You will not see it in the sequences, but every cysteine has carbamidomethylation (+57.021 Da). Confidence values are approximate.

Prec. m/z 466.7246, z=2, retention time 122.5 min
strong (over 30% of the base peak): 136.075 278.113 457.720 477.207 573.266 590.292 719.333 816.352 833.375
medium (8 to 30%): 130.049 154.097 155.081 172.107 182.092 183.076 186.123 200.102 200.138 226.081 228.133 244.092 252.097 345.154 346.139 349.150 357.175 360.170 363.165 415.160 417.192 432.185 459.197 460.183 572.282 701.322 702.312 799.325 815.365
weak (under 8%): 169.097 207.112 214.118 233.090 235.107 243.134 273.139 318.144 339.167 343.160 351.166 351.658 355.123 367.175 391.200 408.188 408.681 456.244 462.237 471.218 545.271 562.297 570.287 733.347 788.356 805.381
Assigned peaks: no assignments
Peptide call: none found
Observed mass: 931.435 Da

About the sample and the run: The sample material stems from Homo sapiens. The sample: strain: Expi293F; material: purified recombinant PBAF complex bound to acetylated nucleosome; treatment: DSS cross-linking with ADP-BeF3. Enzyme: trypsin. The peptide ions were fragmented by HCD; the mass spectrometer was Q Exactive.